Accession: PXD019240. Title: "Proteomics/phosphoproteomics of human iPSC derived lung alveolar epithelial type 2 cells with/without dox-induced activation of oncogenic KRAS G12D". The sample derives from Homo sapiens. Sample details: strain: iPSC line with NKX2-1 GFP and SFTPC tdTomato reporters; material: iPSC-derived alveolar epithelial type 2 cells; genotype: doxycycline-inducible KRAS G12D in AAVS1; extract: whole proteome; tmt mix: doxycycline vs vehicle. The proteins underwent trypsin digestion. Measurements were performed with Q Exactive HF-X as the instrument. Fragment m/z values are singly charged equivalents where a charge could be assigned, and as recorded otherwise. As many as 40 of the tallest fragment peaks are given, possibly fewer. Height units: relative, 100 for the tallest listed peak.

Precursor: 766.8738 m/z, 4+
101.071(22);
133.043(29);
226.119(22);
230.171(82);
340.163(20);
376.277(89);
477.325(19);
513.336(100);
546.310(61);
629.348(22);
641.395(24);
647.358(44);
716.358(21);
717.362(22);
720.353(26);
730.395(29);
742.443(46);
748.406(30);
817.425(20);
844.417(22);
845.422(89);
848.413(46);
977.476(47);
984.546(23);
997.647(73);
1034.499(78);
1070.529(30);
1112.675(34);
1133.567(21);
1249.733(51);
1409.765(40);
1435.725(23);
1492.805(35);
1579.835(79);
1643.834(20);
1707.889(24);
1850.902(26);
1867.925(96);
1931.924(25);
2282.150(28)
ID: (+229.16)-STQTTNDGVC(+57.02)QSM(+15.99)C(+57.02)HDK(+229.16)YTK(+229.16)
Match confidence: confident
Alternative assignments: none
Modified residues: a TMT 6/10/11-plex tag on the N-terminus, carbamidomethylation on C10, oxidation on M13, carbamidomethylation on C14, a TMT 6/10/11-plex tag on K17 and a TMT 6/10/11-plex tag on K20
Formula: C117[13C]12H209N32[15N]3O44S3
Mass error: -0.2 ppm
Intensity explained: 70%
Backbone bonds with an ion: 13 of 19
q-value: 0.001
Organism: Homo sapiens
Measured neutral mass: 3063.466 Da
Fragment annotation:
y1 376.277
y2 477.325
y4 997.647
y5 1112.675
y6 1249.733
y7 1409.765
y9 1643.834
y11 1931.924
b3 546.310
b4 647.358
b5 748.406
b7 977.476
b8 1034.499
b9 1133.567
y8-CH4SO 1492.805
y9-CH4SO 1579.835
y10-CH4SO 1707.889
y11-CH4SO 1867.925
b4-H2O 629.348
b5-H2O 730.395
b6-NH3 845.422
imm. Q 101.071
imm. C(cam) 133.043
tag ion 230.171